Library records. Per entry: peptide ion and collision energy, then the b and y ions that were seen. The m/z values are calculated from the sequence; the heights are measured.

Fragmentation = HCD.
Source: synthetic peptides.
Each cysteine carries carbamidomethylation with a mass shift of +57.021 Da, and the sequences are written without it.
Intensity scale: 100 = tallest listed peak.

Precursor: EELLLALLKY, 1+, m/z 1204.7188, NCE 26
310.176 5 y2
372.177 6 b3
423.260 3 y3
485.261 12 b4
536.344 13 y4
598.345 14 b5
607.381 14 y5
669.382 75 b6
720.465 7 y6
782.466 100 b7
833.549 3 y7
895.550 48 b8
946.634 5 y8
1023.645 8 b9

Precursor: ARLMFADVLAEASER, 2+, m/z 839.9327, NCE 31
175.119 65 y1
228.146 25 b2
304.162 4 y2
341.230 6 b3
391.194 4 y3
403.205 1 b7^2+
452.739 4 b8^2+
462.231 55 y4
472.270 6 b4
509.281 9 b9^2+
544.800 7 b10^2+
591.273 5 y5
609.321 3 b11^2+
619.338 4 b5
662.310 15 y6
690.376 7 b6
775.394 20 y7
804.414 4 y14^2+
805.403 100 b7
874.463 93 y8
904.471 13 b8
989.490 18 y9
1017.555 14 b9
1060.527 22 y10
1088.592 10 b10
1207.595 21 y11
1217.635 27 b11
1288.672 8 b12
1338.636 14 y12
1375.704 3 b13
1451.720 23 y13
1504.746 16 b14

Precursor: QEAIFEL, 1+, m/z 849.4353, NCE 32
258.108 45 b2
329.146 100 b3
408.213 7 y3
442.230 26 b4
589.298 4 b5

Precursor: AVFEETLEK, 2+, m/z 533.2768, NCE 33
147.113 11 y1
171.113 41 b2
276.155 20 y2
318.181 4 b3
389.239 20 y3
448.224 13 y7^2+
490.287 28 y4
619.330 48 y5
748.372 50 y6
895.441 100 y7
994.509 2 y8

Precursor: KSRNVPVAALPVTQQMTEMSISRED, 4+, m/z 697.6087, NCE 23
134.045 18 y1
419.188 36 y3
426.756 9 b8^2+
462.275 36 b9^2+
487.956 18 b14^3+
506.221 64 y4
518.817 100 b10^2+
530.642 55 b15^3+
534.237 9 y9^2+
574.322 27 b16^3+
608.005 18 b17^3+
616.877 64 b12^2+
619.305 36 y5
651.019 18 b18^3+
667.401 36 b13^2+
706.337 55 y6
731.430 27 b14^2+
790.415 9 b22^3+
795.460 82 b15^2+
837.377 45 y7
842.449 27 b23^3+
860.980 36 b16^2+
876.401 18 y15^2+
885.463 9 b24^3+
911.504 18 b17^2+
966.420 18 y8
976.025 36 b18^2+
1036.626 18 b10
1067.467 45 y9
1198.508 9 y10

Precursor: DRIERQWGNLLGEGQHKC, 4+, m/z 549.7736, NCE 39
179.048 13 y1
222.605 1 y3^2+
272.135 2 b2
307.143 10 y2
315.145 3 y5^2+
335.685 2 b5^2+
399.714 2 b6^2+
408.177 2 y7^2+
444.202 13 y3
492.754 2 b7^2+
514.262 2 b4
521.265 16 b8^2+
578.282 100 y10^2+
629.282 7 y5
634.828 21 b10^2+
691.370 3 b11^2+
719.881 5 b12^2+
758.325 2 y6
784.402 2 b13^2+
815.346 14 y7
928.431 2 y8

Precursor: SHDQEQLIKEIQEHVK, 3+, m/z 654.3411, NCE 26
225.098 56 b2
505.785 11 y8^2+
604.799 11 b10^2+
725.285 11 b6
811.449 11 y13^2+
838.369 22 b7
858.421 11 b14^2+
868.963 100 y14^2+
882.468 33 y7
951.453 22 b8
1010.563 22 y8

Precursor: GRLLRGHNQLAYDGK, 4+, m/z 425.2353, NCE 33
147.113 22 y1
204.134 78 y2
214.130 2 b2
241.616 2 y4^2+
264.165 5 b7^3+
298.703 2 b5^2+
302.179 38 b8^3+
319.161 44 y3
327.214 7 b3
344.865 43 b9^3+
382.560 2 b10^3+
395.743 75 b7^2+
406.239 2 b11^3+
452.765 95 b8^2+
482.225 36 y4
516.794 100 b9^2+
553.262 52 y5
573.336 16 b10^2+
608.855 17 b11^2+
653.421 3 b6
666.346 9 y6

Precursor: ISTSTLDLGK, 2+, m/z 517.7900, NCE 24
147.113 2 y1
201.123 65 b2
204.134 6 y2
302.171 2 b3
317.218 10 y3
389.203 2 b4
417.732 14 y8^2+
432.245 8 y4
461.248 3 y9^2+
490.251 1 b5
545.329 9 y5
646.377 19 y6
718.362 2 b7
733.409 35 y7
834.457 100 y8
921.489 75 y9

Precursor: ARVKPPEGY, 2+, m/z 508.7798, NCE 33
182.081 16 y1
228.146 13 b2
239.103 13 y2
276.684 41 b5^2+
325.211 25 b6^2+
327.214 8 b3
368.145 1 y3
389.732 100 b7^2+
418.243 44 b8^2+
455.309 88 b4
465.198 24 y4
473.261 2 y8^2+
552.362 16 b5
562.251 88 y5
649.414 6 b6
690.346 6 y6
778.457 13 b7
789.414 9 y7
835.478 6 b8

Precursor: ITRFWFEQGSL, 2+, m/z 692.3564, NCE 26
132.102 38 y1
215.139 7 b2
219.134 59 y2
276.155 29 y3
371.240 25 b3
404.214 33 y4
426.232 2 b6^2+
490.753 15 b7^2+
518.309 17 b4
533.257 13 y5
554.782 25 b8^2+
583.293 39 b9^2+
626.809 23 b10^2+
680.325 14 y6
704.388 65 b5
851.456 76 b6
866.404 3 y7
980.499 100 b7
1013.473 1 y8
1108.557 75 b8
1165.579 45 b9
1169.574 10 y9
1252.611 18 b10
1270.621 7 y10

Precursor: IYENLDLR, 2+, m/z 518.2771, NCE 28
175.119 8 y1
277.155 22 b2
288.203 24 y2
403.230 8 y3
406.197 4 b3
461.735 8 y7^2+
516.314 5 y4
520.240 3 b4
630.357 29 y5
748.351 2 b6
759.400 100 y6
922.463 52 y7

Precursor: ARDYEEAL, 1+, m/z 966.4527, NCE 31
132.102 9 y1
228.146 21 b2
343.172 77 b3
635.278 70 b5
764.321 100 b6
835.358 33 b7